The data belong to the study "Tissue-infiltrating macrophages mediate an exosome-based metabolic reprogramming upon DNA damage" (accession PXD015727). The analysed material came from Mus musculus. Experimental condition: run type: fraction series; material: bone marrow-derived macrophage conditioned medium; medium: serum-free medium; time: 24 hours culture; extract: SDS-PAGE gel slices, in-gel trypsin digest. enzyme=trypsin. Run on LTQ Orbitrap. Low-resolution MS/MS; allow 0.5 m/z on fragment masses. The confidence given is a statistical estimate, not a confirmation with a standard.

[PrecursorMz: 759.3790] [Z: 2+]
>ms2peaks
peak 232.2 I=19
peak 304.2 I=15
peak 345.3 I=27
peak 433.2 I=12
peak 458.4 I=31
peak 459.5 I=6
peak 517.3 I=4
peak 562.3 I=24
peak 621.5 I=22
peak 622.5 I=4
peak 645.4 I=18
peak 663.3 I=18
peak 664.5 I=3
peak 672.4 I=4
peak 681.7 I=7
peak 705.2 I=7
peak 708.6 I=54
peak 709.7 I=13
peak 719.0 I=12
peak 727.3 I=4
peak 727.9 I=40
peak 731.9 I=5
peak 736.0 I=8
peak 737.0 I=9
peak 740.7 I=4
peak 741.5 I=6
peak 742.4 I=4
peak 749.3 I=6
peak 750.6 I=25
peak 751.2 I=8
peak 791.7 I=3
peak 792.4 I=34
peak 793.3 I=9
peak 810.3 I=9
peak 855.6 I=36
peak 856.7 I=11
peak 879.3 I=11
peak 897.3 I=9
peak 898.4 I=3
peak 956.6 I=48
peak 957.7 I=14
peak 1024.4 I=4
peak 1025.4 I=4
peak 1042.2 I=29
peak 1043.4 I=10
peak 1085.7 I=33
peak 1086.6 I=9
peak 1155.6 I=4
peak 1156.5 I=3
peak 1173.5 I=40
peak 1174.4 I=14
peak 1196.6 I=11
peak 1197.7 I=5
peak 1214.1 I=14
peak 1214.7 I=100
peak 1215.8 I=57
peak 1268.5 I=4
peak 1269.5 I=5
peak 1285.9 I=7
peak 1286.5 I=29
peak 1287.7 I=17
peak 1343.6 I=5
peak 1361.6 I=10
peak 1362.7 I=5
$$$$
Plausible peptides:
#1 [+57.0215]-VM[+15.9949]EETFSYLLGR, probability 85%
#2 something unlisted, probability 15%
Monoisotopic mass: 1516.7232 Da | Error: +13.3 ppm | Cleavages seen: 10 of 11 | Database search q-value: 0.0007 | Taxon: Mus musculus | Observed mass: 1516.743 Da
Assignments: 232.2 -> y(2); 304.2 -> b(2); 345.3 -> y(3); 433.2 -> b(3); 458.4 -> y(4); 459.5 -> y(4) iso1; 562.3 -> b(4); 621.5 -> y(5); 622.5 -> y(5) iso1; 645.4 -> b(5)-H2O; 663.3 -> b(5); 664.5 -> b(5) iso1; 681.7 -> y(11)++; 708.6 -> y(6); 709.7 -> y(6) iso1; 750.6 -> precursor-H2O++; 792.4 -> b(6)-H2O; 793.3 -> b(6)-H2O iso1; 810.3 -> b(6); 855.6 -> y(7); 856.7 -> y(7) iso1; 897.3 -> b(7); 898.4 -> b(7) iso1; 956.6 -> y(8); 957.7 -> y(8) iso1; 1085.7 -> y(9); 1086.6 -> y(9) iso1; 1155.6 -> b(9)-H2O; 1156.5 -> b(9)-H2O iso1; 1173.5 -> b(9); 1174.4 -> b(9) iso1; 1196.6 -> y(10)-H2O; 1214.7 -> y(10); 1215.8 -> y(10) iso1; 1361.6 -> y(11); 1362.7 -> y(11) iso1